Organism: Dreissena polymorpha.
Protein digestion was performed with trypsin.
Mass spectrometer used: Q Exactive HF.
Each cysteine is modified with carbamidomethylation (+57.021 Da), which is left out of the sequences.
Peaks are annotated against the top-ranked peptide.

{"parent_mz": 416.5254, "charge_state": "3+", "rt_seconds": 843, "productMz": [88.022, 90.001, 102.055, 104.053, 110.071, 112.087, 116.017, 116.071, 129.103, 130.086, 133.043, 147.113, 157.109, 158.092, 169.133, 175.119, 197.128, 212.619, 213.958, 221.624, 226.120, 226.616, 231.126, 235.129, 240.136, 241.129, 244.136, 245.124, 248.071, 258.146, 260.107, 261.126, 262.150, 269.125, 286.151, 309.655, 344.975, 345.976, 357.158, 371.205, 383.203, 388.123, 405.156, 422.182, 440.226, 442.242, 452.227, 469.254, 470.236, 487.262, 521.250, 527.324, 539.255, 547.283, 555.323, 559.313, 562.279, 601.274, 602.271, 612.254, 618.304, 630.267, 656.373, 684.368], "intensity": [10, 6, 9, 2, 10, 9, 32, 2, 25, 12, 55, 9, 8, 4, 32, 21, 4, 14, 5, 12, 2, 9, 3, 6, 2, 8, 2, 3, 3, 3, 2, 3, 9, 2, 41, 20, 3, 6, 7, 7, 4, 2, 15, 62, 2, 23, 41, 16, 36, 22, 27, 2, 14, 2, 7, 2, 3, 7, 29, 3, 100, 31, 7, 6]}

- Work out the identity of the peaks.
  618.304: y5, 422.182: y3, 133.043: Imm-C(cam), 286.151: b2, 452.227: b4-H2O, 470.236: b4, 169.133: internal-PV-CO, 630.267: b5, 602.271: a5, 521.250: y4, 442.242: a4, 175.119: y1, 309.655: y5++, 405.156: y3-NH3, 262.150: y2, 226.616: b4-H2O++, 112.087: Imm-R-NH3, 102.055: Imm-E, 157.109: y1-H2O, 601.274: y5-NH3, 357.158: internal-CPV, 158.092: y1-NH3, 383.203: b3, 197.128: internal-PV, 245.124: y2-NH3, 261.126: y4++, 612.254: b5-H2O, 248.071: internal-SC, 269.125: b2-NH3, 260.107: internal-VC

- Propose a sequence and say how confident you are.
  REPSCPVCSR (99%)

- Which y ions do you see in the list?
  y1, y2, y3, y4 and y5.

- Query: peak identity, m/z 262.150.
  m/z 262.150 corresponds to y2, i.e. the last 2 residues (SR), charge 1+.

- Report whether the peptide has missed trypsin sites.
  Yes, 1: after R1.

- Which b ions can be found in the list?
  b2, b3, b4 and b5.